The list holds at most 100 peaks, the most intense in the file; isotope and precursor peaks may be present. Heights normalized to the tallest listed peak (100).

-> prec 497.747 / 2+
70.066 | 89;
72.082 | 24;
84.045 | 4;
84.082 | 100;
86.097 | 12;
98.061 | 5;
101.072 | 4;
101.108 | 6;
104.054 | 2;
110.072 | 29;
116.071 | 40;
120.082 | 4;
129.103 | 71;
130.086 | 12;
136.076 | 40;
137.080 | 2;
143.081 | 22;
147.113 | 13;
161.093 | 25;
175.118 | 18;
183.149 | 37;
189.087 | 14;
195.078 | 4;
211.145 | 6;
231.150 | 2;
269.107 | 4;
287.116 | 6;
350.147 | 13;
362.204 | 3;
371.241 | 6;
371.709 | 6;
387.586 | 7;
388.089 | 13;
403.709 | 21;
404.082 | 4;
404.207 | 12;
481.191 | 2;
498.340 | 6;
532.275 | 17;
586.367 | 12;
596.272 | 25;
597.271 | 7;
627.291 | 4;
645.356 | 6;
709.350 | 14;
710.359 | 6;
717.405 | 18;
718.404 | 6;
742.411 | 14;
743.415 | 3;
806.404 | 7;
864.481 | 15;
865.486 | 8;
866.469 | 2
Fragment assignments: 84.082 (immonium K-17) | 70.066 (immonium P) | 129.103 (y(1)-18) | 161.093 (a(2)) | 596.272 (y(5)) | 403.709 (y(7)^2) | 532.275 (y(5)-64) | 709.350 (y(6)) | 189.087 (b(2)) | 742.411 (y(7)-64) | 147.113 (y(1)) | 86.097 (immonium L/I) | 404.207 (y(7)^2 iso1) | 130.086 (y(1)-17) | 806.404 (y(7)) | 597.271 (y(5) iso1) | 101.108 (immonium K) | 371.709 (y(7)-64^2) | 645.356 (y(6)-64) | 710.359 (y(6) iso1) | 84.045 (immonium Q-17) | 101.072 (immonium Q) | 743.415 (y(7)-64 iso1) | 362.204 (y(3)) | 104.054 (immonium M)
Top candidate: STPLSM[Oxidation]SQK
Reliability: confident, 99%
PTMs: oxidation on M6 | Formula: C40H71N11O16S | Share of listed intensity explained: 58% | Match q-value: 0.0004 | Neutral mass: 993.479 Da | Residues whose order the peaks leave open: S1-T2, S5-M6, S7-Q8

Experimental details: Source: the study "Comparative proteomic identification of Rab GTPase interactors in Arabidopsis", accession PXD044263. Source species: Arabidopsis thaliana. Sample details: strain: Col-0; material: roots; treatment: naphthyl acetic acid; dose: 5 µM; time: 3 days after treatment (17 days growth); medium: 0.3x Murashige and Skoog, 1% sucrose, liquid; extract: anti-GFP co-immunoprecipitation of crosslinked microsomes. The digestion used trypsin. Data acquired on Q Exactive.